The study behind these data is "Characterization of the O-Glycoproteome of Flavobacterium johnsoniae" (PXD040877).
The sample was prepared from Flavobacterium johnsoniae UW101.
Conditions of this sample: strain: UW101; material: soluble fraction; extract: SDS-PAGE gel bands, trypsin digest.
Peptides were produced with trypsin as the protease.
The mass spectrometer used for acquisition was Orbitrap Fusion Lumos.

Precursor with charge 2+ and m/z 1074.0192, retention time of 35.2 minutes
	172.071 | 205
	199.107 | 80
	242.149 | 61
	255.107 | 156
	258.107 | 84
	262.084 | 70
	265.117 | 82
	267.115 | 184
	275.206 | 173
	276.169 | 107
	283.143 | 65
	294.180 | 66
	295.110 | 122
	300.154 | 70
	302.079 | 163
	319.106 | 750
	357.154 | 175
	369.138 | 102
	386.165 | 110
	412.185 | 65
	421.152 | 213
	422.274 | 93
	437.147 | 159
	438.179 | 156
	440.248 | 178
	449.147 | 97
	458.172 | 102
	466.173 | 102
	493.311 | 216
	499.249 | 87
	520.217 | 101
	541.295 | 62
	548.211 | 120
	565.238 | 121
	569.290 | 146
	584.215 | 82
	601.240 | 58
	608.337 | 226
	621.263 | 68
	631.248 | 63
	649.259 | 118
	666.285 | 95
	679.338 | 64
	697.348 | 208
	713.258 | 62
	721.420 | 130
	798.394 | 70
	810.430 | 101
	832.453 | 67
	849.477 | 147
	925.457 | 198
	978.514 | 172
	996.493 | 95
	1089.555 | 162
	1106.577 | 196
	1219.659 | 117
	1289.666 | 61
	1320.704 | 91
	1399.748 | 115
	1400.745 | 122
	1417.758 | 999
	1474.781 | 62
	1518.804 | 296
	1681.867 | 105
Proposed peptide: GNM[Oxidation]FYTPTIQEQIDAFKK
Probability correct: 0.99
Theoretical neutral mass: 2146.0405 Da | Error: -7.7 ppm | Matched intensity: 77% | From protein: Peptidase family M16 domain protein (Fjoh_2253, A5FHP1)
Fragment annotation: y12 = 1417.758 | b3 = 319.106 | y13 = 1518.804 | y5 = 608.337 | y4 = 493.311 | internal PTIQEQ = 697.348 | b2 = 172.071 | y9 = 1106.577 | internal M[Oxidation]F-CO = 267.115 | internal PTIQ = 440.248 | y2 = 275.206 | y8 = 978.514 | b3-NH3 = 302.079 | y9-NH3 = 1089.555 | b3-CH4SO = 255.107 | a4 = 438.179 | y7 = 849.477 | internal PTIQE = 569.290 | y6 = 721.420 | y12-NH3 = 1400.745 | internal M[Oxidation]F = 295.110 | b5-CH4SO = 565.238 | y10 = 1219.659 | y12-H2O = 1399.748 | internal QEQ = 386.165 | internal FK = 276.169 | y14 = 1681.867 | b4 = 466.173 | internal M[Oxidation]FY = 458.172 | b4-NH3 = 449.147 | b6-CH4SO = 666.285 | y3 = 422.274 | y11 = 1320.704 | internal IQEQ = 499.249 | internal QE = 258.107 | internal YT = 265.117 | internal TP = 199.107 | internal NM[Oxidation] = 262.084 | internal TPT = 300.154 | y7-NH3 = 832.453 | internal FYT = 412.185 | b6-NH3 = 713.258 | internal IQ = 242.149